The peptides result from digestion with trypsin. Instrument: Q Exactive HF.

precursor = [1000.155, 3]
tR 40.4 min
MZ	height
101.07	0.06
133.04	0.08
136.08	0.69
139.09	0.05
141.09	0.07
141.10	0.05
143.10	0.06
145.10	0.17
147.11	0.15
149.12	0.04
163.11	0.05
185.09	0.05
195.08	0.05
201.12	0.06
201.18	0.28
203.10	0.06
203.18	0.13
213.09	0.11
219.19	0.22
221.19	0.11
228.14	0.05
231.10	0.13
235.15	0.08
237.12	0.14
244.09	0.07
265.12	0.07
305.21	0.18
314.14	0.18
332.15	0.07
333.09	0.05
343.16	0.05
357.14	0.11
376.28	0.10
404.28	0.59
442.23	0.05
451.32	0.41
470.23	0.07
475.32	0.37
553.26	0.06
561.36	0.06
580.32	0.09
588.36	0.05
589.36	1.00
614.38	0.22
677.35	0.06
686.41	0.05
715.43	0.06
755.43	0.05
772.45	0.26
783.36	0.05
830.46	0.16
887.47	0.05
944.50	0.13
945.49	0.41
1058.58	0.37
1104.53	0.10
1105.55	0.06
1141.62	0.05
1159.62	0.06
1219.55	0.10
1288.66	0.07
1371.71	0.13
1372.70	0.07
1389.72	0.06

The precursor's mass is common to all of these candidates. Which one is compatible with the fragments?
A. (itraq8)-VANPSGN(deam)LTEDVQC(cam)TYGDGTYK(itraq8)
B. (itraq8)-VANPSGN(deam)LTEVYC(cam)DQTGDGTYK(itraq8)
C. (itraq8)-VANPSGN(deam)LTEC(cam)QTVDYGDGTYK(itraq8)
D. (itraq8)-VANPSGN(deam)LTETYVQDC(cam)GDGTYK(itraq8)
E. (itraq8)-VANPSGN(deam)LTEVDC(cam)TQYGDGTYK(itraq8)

It is D, (itraq8)-VANPSGN(deam)LTETYVQDC(cam)GDGTYK(itraq8).

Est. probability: 0.99
Labelled peaks:
| m/z | ion |
|---|---|
| 451.32 | y_1 |
| 614.38 | y_2 |
| 715.43 | y_3 |
| 772.45 | y_4 |
| 887.47 | y_5 |
| 944.50 | y_6 |
| 1104.53 | y_7 |
| 1219.55 | y_8 |
| 404.28 | b_1 |
| 475.32 | b_2 |
| 589.36 | b_3 |
| 686.41 | b_4 |
| 830.46 | b_6 |
| 945.49 | b_7 |
| 1058.58 | b_8 |
| 1159.62 | b_9 |
| 1288.66 | b_10 |
| 1389.72 | b_11 |
| 755.43 | b_5-18 |
| 1141.62 | b_9-18 |
| 1372.70 | b_11-17 |
| 376.28 | a_1 |
| 561.36 | a_3 |
| 185.09 | int(PS) |
| 203.10 | int(TE-28) |
| 213.09 | int(TE-18) |
| 228.14 | int(VQ) |
| 231.10 | int(TE) |
| 237.12 | int(TY-28) |
| 244.09 | int(QD) |
| 265.12 | int(TY) |
| 314.14 | int(TET-18) |
| 332.15 | int(TET) |
| 343.16 | int(VQD) |
| 470.23 | int(PSGN(deam)L) |
| 101.07 | immonium Q |
| 133.04 | immonium C(cam) |
| 136.08 | immonium Y |
| 305.21 | tag ion |